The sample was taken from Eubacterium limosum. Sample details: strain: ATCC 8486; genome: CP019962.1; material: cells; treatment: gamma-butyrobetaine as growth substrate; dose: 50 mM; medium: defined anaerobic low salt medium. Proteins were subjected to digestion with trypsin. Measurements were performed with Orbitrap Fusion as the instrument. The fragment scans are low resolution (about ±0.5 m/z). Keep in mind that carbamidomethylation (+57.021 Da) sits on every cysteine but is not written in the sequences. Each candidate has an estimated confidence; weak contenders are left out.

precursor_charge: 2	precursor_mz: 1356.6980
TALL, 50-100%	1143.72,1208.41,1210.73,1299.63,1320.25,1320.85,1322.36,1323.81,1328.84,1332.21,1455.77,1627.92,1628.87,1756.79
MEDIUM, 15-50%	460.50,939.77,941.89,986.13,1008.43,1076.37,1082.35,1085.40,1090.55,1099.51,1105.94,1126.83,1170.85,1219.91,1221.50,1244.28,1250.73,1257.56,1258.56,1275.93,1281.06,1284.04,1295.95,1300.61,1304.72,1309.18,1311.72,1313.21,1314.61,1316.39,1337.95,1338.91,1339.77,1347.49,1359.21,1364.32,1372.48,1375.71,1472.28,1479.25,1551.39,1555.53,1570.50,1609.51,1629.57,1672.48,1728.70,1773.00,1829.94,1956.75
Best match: IIAEYQTHEGDTGSPEVQIAILTAR
Confidence: 90%
Mods: none; Explained intensity: 31%; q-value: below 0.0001; Organism: Eubacterium limosum; Residues whose order the peaks leave open: I1-A3, Y5-H8, T12-S14, P15-E16, V17-I21, L22-R25
Matched peaks:
y(4) 460.50
b(9) 1085.40
y(21)++ 1143.72
y(22)++ 1208.41
y(11) 1210.73
b(11) 1257.56
b(11) isotope 1258.56
parent-H2O++ 1347.49
y(14) 1455.77
y(15) 1570.50
y(16) 1627.92
y(16) isotope 1628.87
b(16) 1728.70
y(17) 1756.79